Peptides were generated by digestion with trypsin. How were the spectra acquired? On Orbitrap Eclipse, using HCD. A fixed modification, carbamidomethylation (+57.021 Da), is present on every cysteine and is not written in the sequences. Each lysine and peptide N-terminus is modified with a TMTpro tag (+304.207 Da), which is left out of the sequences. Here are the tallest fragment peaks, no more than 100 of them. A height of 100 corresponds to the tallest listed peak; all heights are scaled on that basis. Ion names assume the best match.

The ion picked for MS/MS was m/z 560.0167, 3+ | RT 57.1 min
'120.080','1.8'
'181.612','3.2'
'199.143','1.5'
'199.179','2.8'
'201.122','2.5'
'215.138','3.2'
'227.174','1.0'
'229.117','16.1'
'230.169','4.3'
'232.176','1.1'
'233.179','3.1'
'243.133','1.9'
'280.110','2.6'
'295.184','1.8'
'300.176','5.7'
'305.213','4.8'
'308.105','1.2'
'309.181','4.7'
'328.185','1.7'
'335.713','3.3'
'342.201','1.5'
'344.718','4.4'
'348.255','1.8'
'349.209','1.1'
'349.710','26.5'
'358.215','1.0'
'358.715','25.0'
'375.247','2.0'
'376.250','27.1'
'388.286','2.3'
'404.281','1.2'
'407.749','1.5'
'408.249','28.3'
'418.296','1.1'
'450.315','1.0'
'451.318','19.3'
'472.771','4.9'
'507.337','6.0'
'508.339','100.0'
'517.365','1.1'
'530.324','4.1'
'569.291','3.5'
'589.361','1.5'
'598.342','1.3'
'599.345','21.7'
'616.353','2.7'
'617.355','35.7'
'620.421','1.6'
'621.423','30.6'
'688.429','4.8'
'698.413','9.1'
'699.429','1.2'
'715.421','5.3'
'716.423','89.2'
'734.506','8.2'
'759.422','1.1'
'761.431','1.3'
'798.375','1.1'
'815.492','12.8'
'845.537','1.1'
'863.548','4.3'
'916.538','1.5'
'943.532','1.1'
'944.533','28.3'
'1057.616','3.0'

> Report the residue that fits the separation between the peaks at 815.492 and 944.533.
It works out to 129.041, which fits glutamate (E) (residue mass 129.043).

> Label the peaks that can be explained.
mz,ion
451.318,y1+ +K
508.339,y2+ +G
621.423,y3+ +L
734.506,y4+ +L
863.548,y5+ +E
376.250,b1+ +A
530.324,b3+ +PG
617.355,b4+ +S
716.423,b5+ +V
815.492,b6+ +V
944.533,b7+ +E
1057.616,b8+ +L
845.537,y5-H2O+
599.345,b4-H2O+
698.413,b5-H2O+
348.255,a1+
589.361,a4+
688.429,a5+
916.538,a7+
199.143,internal VV
199.179,internal LL-CO
201.122,internal VE-CO
215.138,internal EL-CO
227.174,internal LL
229.117,internal VE
243.133,internal EL
328.185,internal VVE
342.201,internal VEL
569.291,internal PGSVVE
305.213,cleaved tag

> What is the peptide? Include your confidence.
APGSVVELLGK, probability 99%

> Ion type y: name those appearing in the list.
y1, y2, y3, y4 and y5.